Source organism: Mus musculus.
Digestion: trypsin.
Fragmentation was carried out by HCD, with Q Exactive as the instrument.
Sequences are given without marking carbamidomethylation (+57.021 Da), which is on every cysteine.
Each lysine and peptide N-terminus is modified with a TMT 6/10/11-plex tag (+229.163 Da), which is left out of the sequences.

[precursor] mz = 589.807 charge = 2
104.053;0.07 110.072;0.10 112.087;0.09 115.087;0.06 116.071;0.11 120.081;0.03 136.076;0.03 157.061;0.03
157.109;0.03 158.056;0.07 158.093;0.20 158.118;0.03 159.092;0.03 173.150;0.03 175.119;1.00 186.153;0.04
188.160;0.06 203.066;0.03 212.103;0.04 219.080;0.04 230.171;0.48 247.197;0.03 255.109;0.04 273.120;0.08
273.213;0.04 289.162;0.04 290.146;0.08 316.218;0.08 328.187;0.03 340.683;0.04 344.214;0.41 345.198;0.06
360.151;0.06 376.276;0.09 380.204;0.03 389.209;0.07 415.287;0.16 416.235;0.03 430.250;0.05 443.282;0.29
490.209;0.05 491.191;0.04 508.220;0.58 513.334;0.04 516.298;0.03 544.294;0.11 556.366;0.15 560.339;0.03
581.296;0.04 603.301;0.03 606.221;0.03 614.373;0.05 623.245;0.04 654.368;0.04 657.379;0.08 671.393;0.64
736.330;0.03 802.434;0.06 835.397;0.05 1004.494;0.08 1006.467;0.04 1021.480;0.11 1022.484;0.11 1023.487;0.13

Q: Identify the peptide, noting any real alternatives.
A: NVLDMSDR [very high, 99%]

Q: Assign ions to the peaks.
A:
- 104.053: imm(M)
- 112.087: imm(R-NH3)
- 157.109: y1-H2O
- 158.093: y1-NH3
- 175.119: y1
- 203.066: int SD
- 219.080: int MS
- 230.171: tag ion
- 273.120: y2-NH3
- 290.146: y2
- 316.218: a1
- 328.187: int VLD
- 344.214: b1
- 360.151: y3-NH3
- 415.287: a2
- 443.282: b2
- 490.209: y4-H2O
- 491.191: y4-NH3
- 508.220: y4
- 556.366: b3
- 581.296: precursor-NH3++
- 606.221: y5-NH3
- 623.245: y5
- 654.368: b4-NH3
- 671.393: b4
- 736.330: y6
- 802.434: b5
- 835.397: y7
- 1004.494: b7

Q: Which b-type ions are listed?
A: b1, b2, b3, b4, b5 and b7.

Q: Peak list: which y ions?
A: y1, y2, y4, y5, y6 and y7.

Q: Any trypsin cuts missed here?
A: Count: 0.